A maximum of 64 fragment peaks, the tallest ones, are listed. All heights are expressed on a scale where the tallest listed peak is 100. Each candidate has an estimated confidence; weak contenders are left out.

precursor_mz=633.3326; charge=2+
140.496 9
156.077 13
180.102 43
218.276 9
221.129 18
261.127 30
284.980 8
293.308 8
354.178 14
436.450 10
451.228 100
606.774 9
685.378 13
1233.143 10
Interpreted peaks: y1 156.08; y3 354.18; y4 451.23; b2 261.13
Top hit: IM[+15.9949]INDVLPPTH
How sure: 85%
Mods: oxidation on M2
Chemical formula: C56H92N14O17S
Calculated mass: 1264.6486 Da
Explained intensity: 53%
Bond coverage: 4 of 10
Neutral mass: 1264.651 Da
Peptide ends: one end was not made by the enzyme
Stretches of unproven order: I1-M2, I3-L7, P9-T10

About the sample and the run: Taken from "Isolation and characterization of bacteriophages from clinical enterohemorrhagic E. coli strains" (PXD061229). Sample conditions: organism: Escherichia phage; strain: phi296; material: CsCl-purified phage particles; shiga toxin gene: absent. The protease here was trypsin. Recorded with HCD fragmentation (instrument: Orbitrap Fusion Lumos).